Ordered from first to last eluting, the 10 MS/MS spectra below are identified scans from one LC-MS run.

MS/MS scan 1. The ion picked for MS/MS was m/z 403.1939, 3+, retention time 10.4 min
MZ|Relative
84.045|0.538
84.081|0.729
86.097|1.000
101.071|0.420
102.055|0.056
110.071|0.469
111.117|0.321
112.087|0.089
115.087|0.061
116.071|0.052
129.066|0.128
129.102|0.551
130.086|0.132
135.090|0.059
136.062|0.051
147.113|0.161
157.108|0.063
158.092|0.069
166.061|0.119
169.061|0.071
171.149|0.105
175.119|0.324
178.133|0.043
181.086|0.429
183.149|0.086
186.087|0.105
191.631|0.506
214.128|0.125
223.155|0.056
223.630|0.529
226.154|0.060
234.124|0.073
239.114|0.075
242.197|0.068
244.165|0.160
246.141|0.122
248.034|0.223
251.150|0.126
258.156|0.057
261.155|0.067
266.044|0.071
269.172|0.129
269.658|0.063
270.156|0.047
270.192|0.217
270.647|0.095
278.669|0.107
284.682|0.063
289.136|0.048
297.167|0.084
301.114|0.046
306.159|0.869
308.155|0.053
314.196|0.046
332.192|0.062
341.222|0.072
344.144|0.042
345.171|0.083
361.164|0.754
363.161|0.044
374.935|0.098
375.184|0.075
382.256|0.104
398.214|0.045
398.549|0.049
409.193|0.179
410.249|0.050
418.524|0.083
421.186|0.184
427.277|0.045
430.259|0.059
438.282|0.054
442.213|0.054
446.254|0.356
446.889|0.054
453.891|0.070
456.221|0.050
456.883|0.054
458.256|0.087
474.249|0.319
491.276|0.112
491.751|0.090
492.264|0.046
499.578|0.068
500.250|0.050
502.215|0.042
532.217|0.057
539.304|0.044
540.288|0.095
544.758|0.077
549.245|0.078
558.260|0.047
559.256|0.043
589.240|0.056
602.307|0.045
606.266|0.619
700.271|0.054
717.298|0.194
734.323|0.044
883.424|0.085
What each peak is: 175.119: y1 +R, 306.159: y2 +M, 421.186: y3 +D, 549.245: y4 +Q, 606.266: y5 +G, 734.323: y6 +Q, 214.128: b2 +RG, 361.164: b3 +M[Oxidation], 181.086: b3(2+), 474.249: b4 +I, 602.307: b5 +Q, 157.108: y1-H2O, 158.092: y1-NH3, 289.136: y2-NH3, 532.217: y4-NH3, 589.240: y5-NH3, 717.298: y6-NH3, 297.167: b3-CH4SO, 410.249: b4-CH4SO, 446.254: a4, 301.114: internal GQD, 84.045: imm Q-NH3, 86.097: imm L/I, 101.071: imm Q, 112.087: imm R-NH3
Potential peptides: {"RGM[Oxidation]IQGQDMR": "99%"}
Theoretical neutral mass: 1206.5598 Da | Backbone bonds with an ion: 8 of 9 | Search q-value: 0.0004 | Neutral mass: 1206.560 Da
Looks chimeric with: KVVDEVHAAGGK (3+), giving 147.113: y1, 261.155: y3, 332.192: y4, 540.288: y6, 883.424: y9

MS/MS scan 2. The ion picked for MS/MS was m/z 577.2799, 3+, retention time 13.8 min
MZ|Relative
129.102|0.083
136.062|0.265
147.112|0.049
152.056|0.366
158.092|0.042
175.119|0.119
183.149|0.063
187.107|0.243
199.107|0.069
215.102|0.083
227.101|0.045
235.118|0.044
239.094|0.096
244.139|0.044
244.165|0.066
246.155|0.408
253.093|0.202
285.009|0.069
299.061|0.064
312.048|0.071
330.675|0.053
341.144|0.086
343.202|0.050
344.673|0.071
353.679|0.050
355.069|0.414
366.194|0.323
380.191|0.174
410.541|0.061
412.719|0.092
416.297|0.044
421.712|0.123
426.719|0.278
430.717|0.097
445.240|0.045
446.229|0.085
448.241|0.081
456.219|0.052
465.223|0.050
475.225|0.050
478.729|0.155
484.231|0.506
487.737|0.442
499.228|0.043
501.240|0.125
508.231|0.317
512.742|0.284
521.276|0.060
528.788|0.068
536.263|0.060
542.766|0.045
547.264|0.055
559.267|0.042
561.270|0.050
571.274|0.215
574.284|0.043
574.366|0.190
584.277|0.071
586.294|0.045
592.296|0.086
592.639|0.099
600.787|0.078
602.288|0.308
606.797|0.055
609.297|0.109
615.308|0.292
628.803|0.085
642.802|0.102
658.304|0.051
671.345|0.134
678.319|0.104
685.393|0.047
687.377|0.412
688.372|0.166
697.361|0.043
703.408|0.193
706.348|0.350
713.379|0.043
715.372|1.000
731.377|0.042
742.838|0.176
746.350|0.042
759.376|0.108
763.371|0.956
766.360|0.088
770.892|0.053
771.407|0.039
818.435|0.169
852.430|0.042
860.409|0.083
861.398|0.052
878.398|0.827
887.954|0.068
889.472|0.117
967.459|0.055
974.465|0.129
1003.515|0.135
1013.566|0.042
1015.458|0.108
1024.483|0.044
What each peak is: 175.119: y1 +R, 246.155: y2 +A, 609.297: y5 +YAE, 706.348: y6 +P, 353.679: y6(2+), 763.371: y7 +G, 878.398: y8 +D, 1015.458: y9 +H, 508.231: y9(2+), 244.139: b2 +SR, 501.240: b5 +GAE, 602.288: b6 +T, 715.372: b7 +L, 852.430: b8 +H, 426.719: b8(2+), 967.459: b9 +D, 484.231: b9(2+), 1024.483: b10 +G, 512.742: b10(2+), 561.270: b11(2+) +P, 642.802: b12(2+) +Y, 678.319: b13(2+) +A, 742.838: b14(2+) +E, 158.092: y1-NH3, 344.673: y6-H2O(2+), 746.350: y7-NH3, 499.228: y9-H2O(2+), 584.277: b6-H2O, 697.361: b7-H2O, 475.225: b9-H2O(2+), 687.377: a7, 571.274: p-H2O(3+), 253.093: internal HD
Potential peptides: {"SRGAETLHDGPYAEAR": "99%"}
Theoretical neutral mass: 1728.8180 Da | Backbone bonds with an ion: 12 of 15 | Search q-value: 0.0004 | Neutral mass: 1728.818 Da

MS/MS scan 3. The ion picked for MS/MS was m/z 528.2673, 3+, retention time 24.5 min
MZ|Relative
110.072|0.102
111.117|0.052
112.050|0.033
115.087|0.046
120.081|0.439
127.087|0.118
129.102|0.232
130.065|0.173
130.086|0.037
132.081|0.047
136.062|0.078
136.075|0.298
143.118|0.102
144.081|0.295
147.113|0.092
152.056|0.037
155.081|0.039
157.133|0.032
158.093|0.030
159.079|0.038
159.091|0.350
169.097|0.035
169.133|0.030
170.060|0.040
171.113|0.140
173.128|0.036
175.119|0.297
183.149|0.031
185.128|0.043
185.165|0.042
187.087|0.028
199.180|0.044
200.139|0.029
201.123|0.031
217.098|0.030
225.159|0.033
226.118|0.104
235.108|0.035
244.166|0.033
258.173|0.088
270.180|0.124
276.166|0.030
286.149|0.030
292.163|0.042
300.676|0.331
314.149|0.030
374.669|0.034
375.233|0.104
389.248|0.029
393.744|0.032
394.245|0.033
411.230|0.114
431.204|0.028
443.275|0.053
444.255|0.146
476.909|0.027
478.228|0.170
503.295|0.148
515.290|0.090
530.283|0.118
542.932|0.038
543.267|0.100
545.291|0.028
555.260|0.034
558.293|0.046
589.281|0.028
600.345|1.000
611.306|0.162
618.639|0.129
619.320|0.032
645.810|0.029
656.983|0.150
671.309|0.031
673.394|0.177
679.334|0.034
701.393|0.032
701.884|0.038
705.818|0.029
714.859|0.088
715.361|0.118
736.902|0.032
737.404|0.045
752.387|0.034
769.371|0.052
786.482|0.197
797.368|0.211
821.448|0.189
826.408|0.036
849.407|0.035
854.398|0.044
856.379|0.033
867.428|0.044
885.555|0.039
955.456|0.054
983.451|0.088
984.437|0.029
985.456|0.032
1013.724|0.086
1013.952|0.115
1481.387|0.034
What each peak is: 175.119: y1 +R, 375.233: y3 +SL, 503.295: y4 +Q, 600.345: y5 +P, 300.676: y5(2+), 679.334: y10(2+), 714.859: y11(2+) +A, 476.909: y11(3+), 155.081: b2 +GP, 226.118: b3 +A, 797.368: b7, 983.451: b8 +W, 158.093: y1-NH3, 292.163: y5-NH3(2+), 127.087: a2, 769.371: a7, 955.456: a8, 159.091: imm W, 715.361: y11(2+)+i
Potential peptides: {"GPANRDWWPQSLR": "99%"}
Theoretical neutral mass: 1581.7801 Da | Backbone bonds with an ion: 7 of 12 | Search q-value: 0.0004 | Neutral mass: 1581.780 Da

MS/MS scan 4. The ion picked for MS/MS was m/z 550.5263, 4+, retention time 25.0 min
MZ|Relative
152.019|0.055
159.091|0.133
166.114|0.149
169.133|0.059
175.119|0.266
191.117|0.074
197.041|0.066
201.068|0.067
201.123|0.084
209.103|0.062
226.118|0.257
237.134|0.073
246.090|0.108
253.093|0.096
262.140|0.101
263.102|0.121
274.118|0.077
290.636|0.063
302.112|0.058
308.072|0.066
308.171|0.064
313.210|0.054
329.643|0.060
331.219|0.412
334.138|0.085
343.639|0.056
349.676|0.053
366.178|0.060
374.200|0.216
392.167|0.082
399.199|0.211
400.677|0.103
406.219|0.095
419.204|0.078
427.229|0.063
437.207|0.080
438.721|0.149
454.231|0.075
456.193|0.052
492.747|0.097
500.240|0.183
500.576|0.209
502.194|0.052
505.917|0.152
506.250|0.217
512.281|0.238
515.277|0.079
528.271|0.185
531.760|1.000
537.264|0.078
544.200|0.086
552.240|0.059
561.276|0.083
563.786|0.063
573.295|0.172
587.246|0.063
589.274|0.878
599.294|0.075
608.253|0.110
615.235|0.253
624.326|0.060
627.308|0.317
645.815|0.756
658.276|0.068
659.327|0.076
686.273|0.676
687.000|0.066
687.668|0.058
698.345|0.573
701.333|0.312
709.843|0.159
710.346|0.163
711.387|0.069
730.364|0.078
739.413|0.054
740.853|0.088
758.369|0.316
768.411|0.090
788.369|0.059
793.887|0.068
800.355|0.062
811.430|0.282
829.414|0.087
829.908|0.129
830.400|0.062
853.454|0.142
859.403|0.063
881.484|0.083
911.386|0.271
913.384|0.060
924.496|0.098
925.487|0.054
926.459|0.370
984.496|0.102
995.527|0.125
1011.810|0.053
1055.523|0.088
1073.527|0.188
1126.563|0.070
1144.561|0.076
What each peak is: 262.140: y2 +DK, 399.199: y3 +H, 512.281: y4 +L, 627.308: y5 +D, 698.345: y6 +A, 349.676: y6(2+), 811.430: y7 +L, 406.219: y7(2+), 926.459: y8 +D, 1073.527: y9 +F, 537.264: y9(2+), 1144.561: y10 +A, 246.090: b2 +MN, 515.277: b4 +LR, 711.387: b6 +PV, 768.411: b7 +G, 984.496: b9 +SE, 492.747: b9(2+), 1055.523: b10 +A, 528.271: b10(2+), 1126.563: b11 +A, 563.786: b11(2+), 599.294: y11-H2O(2+), 334.138: internal AFD, 366.178: internal DLH
Potential peptides: {"MNLRPVGSEAAFDLADLHDK": "99%"}
Theoretical neutral mass: 2198.0790 Da | Backbone bonds with an ion: 14 of 19 | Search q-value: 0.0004 | Neutral mass: 2198.076 Da

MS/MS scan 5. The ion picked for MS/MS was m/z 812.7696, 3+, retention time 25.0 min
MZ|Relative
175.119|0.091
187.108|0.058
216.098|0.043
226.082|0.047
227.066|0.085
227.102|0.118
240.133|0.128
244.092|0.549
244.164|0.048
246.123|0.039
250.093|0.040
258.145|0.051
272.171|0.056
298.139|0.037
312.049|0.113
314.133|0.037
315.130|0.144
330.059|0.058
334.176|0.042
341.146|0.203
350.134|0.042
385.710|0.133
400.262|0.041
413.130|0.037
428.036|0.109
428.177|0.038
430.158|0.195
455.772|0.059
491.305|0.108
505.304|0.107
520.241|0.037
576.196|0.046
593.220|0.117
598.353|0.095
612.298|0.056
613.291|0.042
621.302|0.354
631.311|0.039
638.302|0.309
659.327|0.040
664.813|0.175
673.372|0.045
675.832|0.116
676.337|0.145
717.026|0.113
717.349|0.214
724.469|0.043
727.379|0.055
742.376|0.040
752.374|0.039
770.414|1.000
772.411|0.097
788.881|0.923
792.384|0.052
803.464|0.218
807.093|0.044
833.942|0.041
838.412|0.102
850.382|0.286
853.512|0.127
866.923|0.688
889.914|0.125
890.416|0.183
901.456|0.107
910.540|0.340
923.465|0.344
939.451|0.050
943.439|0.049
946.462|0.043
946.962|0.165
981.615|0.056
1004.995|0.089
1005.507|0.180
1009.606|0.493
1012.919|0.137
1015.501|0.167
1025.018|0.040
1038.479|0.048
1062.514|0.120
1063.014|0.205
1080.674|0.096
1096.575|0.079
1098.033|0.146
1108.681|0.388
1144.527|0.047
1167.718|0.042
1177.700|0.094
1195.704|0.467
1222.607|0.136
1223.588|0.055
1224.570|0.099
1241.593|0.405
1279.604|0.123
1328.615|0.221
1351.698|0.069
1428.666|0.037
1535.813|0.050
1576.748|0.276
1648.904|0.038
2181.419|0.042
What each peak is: 244.164: y2 +PK, 400.262: y3 +R, 673.372: y6 +TGD, 770.414: y7 +P, 385.710: y7(2+), 901.456: y8 +M, 1015.501: y9 +N, 1144.527: y10 +E, 1241.593: y11 +P, 621.302: y11(2+), 1328.615: y12 +S, 664.813: y12(2+), 792.384: y15(2+) +GVV, 724.469: b6, 853.512: b7 +E, 910.540: b8 +G, 455.772: b8(2+), 1009.606: b9 +V, 505.304: b9(2+), 1108.681: b10 +V, 1195.704: b11 +S, 598.353: b11(2+), 1535.813: b14 +PEN, 833.942: b15(2+) +M, 1223.588: y11-H2O, 1224.570: y11-NH3, 612.298: y11-H2O(2+), 1177.700: b11-H2O, 1648.904: b15-H2O, 1080.674: a10, 807.093: p-NH3(3+), 314.133: internal SPE, 341.146: internal PEN, 428.177: internal SPEN
Potential peptides: {"VIRELLEGVVSPENMPTGDRPK": "99%"}
Theoretical neutral mass: 2435.2842 Da | Backbone bonds with an ion: 13 of 21 | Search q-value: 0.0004 | Neutral mass: 2435.287 Da
Looks chimeric with: DQADYIGVPEAGPFKPDHYRY (3+), giving 244.092: b2, 315.130: b3, 430.158: b4, 593.220: b5, 638.302: y4, 850.382: y6, 1576.748: y13

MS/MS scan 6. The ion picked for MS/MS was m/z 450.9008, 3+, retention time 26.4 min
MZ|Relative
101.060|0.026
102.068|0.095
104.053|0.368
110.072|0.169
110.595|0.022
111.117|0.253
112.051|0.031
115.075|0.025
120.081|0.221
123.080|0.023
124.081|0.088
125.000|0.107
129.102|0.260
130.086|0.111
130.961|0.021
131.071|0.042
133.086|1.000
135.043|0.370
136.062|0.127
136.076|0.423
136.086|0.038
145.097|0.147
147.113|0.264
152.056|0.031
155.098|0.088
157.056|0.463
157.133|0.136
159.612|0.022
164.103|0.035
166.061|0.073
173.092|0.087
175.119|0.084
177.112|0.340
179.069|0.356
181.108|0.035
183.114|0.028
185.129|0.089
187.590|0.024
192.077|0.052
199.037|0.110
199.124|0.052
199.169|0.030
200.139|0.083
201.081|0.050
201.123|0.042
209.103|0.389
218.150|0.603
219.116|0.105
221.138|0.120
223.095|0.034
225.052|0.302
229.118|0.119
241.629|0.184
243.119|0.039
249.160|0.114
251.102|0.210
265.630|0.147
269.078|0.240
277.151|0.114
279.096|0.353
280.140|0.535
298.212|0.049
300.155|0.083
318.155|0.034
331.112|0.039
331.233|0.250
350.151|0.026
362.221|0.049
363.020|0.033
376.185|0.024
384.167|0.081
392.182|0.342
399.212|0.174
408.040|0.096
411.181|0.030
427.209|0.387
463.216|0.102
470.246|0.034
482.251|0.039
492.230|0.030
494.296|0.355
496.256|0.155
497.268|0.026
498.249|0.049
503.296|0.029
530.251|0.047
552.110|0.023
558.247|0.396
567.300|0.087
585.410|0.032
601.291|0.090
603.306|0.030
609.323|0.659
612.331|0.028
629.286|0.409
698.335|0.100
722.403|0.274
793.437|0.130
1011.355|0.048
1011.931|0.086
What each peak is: 147.113: y1 +K, 218.150: y2 +A, 331.233: y3 +L, 494.296: y4 +Y, 609.323: y5 +D, 722.403: y6 +L, 793.437: y7 +A, 209.103: b2 +AH, 280.140: b3 +A, 427.209: b4 +F, 558.247: b5 +M, 629.286: b6 +A, 129.102: y1-H2O, 130.086: y1-NH3, 200.139: y2-H2O, 201.123: y2-NH3, 181.108: a2, 399.212: a4, 530.251: a5, 601.291: a6, 300.155: internal ALD, 350.151: internal AFM, 392.182: internal LDY, 463.216: internal ALDY, 104.053: imm M, 110.072: imm H, 120.081: imm F, 136.076: imm Y
Potential peptides: {"AHAFMALDYLAK": "99%"}
Theoretical neutral mass: 1349.6802 Da | Backbone bonds with an ion: 10 of 11 | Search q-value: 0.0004 | Neutral mass: 1349.681 Da

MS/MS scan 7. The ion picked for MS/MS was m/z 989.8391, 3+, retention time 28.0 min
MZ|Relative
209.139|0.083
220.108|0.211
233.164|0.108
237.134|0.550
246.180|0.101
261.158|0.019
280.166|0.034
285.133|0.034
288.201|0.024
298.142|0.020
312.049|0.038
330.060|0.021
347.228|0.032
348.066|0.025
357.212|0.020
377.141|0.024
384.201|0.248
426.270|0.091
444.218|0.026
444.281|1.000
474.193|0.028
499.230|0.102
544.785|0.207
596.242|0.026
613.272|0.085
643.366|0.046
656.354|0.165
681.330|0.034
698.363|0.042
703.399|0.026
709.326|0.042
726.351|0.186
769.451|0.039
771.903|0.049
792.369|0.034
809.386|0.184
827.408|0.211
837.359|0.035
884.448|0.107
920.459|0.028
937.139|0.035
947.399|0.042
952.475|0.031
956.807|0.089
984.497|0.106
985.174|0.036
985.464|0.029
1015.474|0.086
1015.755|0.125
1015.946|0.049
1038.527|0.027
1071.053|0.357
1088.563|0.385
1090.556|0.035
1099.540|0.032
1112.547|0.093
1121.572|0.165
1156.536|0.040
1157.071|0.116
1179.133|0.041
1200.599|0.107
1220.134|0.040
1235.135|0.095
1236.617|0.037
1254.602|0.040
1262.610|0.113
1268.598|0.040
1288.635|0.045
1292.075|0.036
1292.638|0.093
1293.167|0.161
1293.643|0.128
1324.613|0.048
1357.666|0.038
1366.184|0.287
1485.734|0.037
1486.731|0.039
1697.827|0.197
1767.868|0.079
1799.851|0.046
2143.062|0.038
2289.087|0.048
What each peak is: 246.180: y2 +VK, 347.228: y3 +T, 444.281: y4 +P, 656.354: y6 +PD, 769.451: y7 +L, 884.448: y15(2+), 1071.053: y18(2+) +PLY, 1121.572: y19(2+) +T, 1235.135: y21(2+) +NL, 1292.638: y22(2+) +D, 1366.184: y23(2+) +F, 956.807: y24(3+) +H, 237.134: b2 +VH, 384.201: b3 +F, 499.230: b4 +D, 613.272: b5 +N, 726.351: b6 +L, 827.408: b7 +T, 1200.599: b10 +PLY, 1262.610: b21(2+), 426.270: y4-H2O, 698.363: y12-NH3(2+), 1357.666: y23-NH3(2+), 596.242: b5-NH3, 709.326: b6-NH3, 809.386: b7-H2O, 209.139: a2, 285.133: internal HF
Potential peptides: {"VHFDNLTPLYPEERLNMELPDPTVK": "99%"}
Theoretical neutral mass: 2966.4848 Da | Backbone bonds with an ion: 13 of 24 | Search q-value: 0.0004 | Neutral mass: 2966.495 Da

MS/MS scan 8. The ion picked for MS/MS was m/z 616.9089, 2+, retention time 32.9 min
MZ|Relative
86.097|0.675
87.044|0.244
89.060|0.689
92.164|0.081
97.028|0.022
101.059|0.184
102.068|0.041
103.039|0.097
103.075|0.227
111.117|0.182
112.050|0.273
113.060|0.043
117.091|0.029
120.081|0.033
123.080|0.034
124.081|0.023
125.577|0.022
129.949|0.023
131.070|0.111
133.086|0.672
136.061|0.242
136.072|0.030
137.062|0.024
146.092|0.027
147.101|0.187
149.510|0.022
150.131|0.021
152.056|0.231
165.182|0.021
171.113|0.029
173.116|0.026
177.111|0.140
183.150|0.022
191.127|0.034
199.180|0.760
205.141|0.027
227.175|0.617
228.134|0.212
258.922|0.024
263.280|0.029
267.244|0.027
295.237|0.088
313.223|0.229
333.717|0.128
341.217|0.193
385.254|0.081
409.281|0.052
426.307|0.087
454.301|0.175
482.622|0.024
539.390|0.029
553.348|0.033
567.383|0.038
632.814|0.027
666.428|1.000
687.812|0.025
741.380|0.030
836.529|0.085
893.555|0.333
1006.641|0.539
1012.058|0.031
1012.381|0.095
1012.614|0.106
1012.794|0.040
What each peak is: 385.254: y3 +PRL, 666.428: y6 +PAL, 333.717: y6(2+), 836.529: y8 +GL, 893.555: y9 +G, 1006.641: y10 +L, 227.175: b2 +LI, 454.301: b5 +LGG, 567.383: b6 +L, 199.180: a2, 426.307: a5, 539.390: a6, 171.113: internal LG, 228.134: internal LGG, 341.217: internal ILGG, 86.097: imm L/I
Potential peptides: {"LILGGLPALPRL": "99%"}
Theoretical neutral mass: 1231.8016 Da | Backbone bonds with an ion: 6 of 11 | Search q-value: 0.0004 | Neutral mass: 1231.803 Da

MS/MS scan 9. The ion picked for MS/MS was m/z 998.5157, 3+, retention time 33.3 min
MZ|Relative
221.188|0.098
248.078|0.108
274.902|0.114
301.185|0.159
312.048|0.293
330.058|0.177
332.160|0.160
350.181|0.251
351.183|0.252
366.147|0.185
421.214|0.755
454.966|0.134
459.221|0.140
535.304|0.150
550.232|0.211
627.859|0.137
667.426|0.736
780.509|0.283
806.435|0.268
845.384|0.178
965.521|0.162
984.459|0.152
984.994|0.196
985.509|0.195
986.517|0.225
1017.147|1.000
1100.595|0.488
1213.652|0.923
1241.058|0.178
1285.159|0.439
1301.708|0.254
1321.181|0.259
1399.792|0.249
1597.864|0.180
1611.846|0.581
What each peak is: 301.185: y3 +PGK, 667.426: y6 +PRL, 780.509: y7 +L, 1399.792: y13, 1611.846: y15 +PD, 806.435: y15(2+), 1100.595: y21(2+), 1213.652: y23(2+) +PE, 421.214: b4, 332.160: b3-H2O, 550.232: b5-H2O, 366.147: internal FAM[Oxidation], 459.221: internal FPDV
Potential peptides: {"TTFAM[Oxidation]PETGIGLFPDVGGGWYLPRLPGK": "90%"}
Theoretical neutral mass: 2992.5157 Da | Backbone bonds with an ion: 8 of 27 | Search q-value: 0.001 | Neutral mass: 2992.525 Da

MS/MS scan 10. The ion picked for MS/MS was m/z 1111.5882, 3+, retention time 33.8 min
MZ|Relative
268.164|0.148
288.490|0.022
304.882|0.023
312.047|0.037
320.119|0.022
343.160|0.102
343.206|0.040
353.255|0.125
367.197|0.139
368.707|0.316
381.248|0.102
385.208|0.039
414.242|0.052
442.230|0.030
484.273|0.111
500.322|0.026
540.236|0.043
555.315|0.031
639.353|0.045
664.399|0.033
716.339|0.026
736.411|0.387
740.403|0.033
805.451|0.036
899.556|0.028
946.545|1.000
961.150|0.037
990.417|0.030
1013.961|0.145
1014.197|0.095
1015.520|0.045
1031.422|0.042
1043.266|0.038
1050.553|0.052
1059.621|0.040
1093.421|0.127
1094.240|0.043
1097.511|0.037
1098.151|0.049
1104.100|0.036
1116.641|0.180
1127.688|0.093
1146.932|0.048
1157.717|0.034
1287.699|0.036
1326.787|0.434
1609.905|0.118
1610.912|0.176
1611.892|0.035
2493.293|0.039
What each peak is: 343.206: y3 +PAR, 414.242: y4 +A, 639.353: y7 +PGA, 736.411: y8 +P, 368.707: y8(2+), 946.545: y10 +PL, 1059.621: y11 +L, 1116.641: y12 +G, 1326.787: y14 +PL, 343.160: b4, 442.230: b5 +V, 555.315: b6 +I, 740.403: b8 +GQ, 1015.520: b10 +FQ, 268.164: internal PLG, 381.248: internal PLGL, 540.236: internal PAAGQD
Potential peptides: {"VDGAVIGQFQTPAAGQDGFFPLGLPLPPGAAPAR": "90%"}
Theoretical neutral mass: 3331.7353 Da | Backbone bonds with an ion: 13 of 33 | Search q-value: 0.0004 | Neutral mass: 3331.743 Da

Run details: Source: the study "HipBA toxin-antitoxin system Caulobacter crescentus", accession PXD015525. Sample origin: Caulobacter vibrioides NA1000. The study examines three hipBA toxin-antitoxin modules in Caulobacter crescentus and their role in antibiotic persistence and phosphorylation of aminoacyl-tRNA synthetases. These runs are an initial phosphoproteome of unstressed wild-type NA1000 in exponential growth, analysed as strong cation exchange fractions enriched for phosphopeptides. Sample conditions: strain: NA1000; material: cells; genotype: wild type; time: exponential phase; medium: PYE; extract: SCX fraction, IMAC phosphopeptide enrichment. Proteins were subjected to digestion with trypsin. Peptides were fragmented with HCD and the spectra were recorded on Q Exactive.